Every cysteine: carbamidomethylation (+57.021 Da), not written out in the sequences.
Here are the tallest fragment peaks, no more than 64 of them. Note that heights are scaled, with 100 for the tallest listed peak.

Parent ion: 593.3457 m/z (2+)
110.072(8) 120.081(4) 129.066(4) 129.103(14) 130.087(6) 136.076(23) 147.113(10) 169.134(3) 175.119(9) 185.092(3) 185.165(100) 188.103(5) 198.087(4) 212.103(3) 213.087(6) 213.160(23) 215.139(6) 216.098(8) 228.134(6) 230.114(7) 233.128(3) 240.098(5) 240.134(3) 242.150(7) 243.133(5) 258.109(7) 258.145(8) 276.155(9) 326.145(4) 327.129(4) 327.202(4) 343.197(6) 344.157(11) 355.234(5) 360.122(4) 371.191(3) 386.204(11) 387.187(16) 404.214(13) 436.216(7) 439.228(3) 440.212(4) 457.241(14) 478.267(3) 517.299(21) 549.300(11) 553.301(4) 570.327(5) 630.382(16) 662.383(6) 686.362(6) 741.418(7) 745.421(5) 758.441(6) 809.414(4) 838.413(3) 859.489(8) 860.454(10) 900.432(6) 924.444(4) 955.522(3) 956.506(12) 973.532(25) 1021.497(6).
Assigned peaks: y_1-H2O (129.103); y_1-NH3 (130.087); y_1 (147.113); a_2 (185.165); internal-NT-CO (188.103); internal-NT-H2O (198.087); internal-TQ-H2O (212.103); b_2 (213.160); internal-NT (216.098); internal-IN (228.134); internal-TQ (230.114); internal-QE-H2O (240.098); internal-QL (242.150); internal-QE (258.109); y_2-H2O (258.145); y_2 (276.155); internal-NTQ-H2O (326.145); b_3 (327.202); internal-TQL (343.197); internal-NTQ (344.157); internal-QLL (355.234); internal-LQE (371.191); y_3-H2O (386.204); y_3-NH3 (387.187); y_3 (404.214); internal-INTQ (457.241); y_8-H2O++ (478.267); y_4 (517.299); y_5 (630.382); y_6-NH3 (741.418); y_6 (758.441); y_7 (859.489); y_8-H2O (955.522); y_8-NH3 (956.506); y_8 (973.532)
Rank 1: VINTQLLQEK
Match probability: 99%
Modified residues: none
Chemical formula: C52H92N14O17
Calculated mass: 1184.6765 Da
Precursor mass error: +0.3 ppm
Cleavages seen: 8 of 9
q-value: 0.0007
Measured neutral mass: 1184.677 Da
Stretches of unproven order: V1-I2

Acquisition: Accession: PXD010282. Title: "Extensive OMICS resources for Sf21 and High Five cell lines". The study covers Spodoptera frugiperda and Trichoplusia ni. The protease here was trypsin. Fragments with a clear isotope pattern were recalculated as singly charged ions.